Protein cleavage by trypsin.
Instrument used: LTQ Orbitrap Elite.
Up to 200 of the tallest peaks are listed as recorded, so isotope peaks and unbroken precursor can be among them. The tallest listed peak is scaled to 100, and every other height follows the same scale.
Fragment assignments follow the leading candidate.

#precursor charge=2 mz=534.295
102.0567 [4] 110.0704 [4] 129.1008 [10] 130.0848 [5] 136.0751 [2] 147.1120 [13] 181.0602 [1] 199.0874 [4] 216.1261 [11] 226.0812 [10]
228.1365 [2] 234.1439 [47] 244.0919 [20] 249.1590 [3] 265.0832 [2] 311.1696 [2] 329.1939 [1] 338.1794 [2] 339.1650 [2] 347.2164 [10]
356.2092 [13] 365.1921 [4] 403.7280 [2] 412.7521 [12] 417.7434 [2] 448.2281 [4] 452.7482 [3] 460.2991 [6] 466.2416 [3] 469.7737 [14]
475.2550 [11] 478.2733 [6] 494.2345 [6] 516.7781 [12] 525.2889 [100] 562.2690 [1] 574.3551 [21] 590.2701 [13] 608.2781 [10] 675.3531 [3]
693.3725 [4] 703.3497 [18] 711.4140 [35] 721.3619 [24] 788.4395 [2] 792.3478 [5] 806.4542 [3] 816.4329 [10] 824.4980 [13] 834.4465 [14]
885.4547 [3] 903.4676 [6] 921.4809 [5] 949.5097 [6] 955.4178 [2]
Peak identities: none
ID: none found
Neutral mass: 1066.575 Da